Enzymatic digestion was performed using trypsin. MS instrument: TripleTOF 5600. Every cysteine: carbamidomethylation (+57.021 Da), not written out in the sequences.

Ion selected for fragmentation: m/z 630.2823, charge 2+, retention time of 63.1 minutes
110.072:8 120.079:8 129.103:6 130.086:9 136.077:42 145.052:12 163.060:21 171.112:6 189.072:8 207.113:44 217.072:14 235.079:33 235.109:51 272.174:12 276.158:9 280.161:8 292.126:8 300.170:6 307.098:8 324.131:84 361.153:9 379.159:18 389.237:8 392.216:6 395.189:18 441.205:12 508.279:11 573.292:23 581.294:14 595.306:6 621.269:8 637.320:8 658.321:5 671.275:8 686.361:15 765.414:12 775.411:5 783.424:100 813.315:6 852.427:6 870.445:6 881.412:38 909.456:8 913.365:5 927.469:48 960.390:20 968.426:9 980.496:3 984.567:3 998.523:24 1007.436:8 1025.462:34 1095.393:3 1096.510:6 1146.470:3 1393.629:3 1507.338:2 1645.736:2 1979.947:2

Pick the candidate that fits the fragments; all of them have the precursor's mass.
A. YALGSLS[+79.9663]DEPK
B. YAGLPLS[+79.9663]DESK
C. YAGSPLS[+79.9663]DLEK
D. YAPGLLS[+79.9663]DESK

Best fit: C
How many b and y ions does each candidate match? 3 for A, 5 for B, 11 for C and 3 for D.

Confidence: 99%
Peak annotations: y2 = 276.158; y3 = 389.237; y5 = 671.275; y7 = 881.412; y7++ = 441.205; y8 = 968.426; y9 = 1025.462; y10 = 1096.510; b2 = 235.109; b3 = 292.126; b4 = 379.159; y1-H2O = 129.103; y1-NH3 = 130.086; y5-H3PO4 = 573.292; y6-H3PO4 = 686.361; y7-H3PO4 = 783.424; y7-H3PO4++ = 392.216; y8-H3PO4 = 870.445; y9-H3PO4 = 927.469; y9-H2O = 1007.436; y10-H3PO4 = 998.523; b4-H2O = 361.153; b7-H3PO4 = 658.321; a2 = 207.113; precursor-H3PO4++ = 581.294; precursor-H2O++ = 621.269; Y immonium = 136.077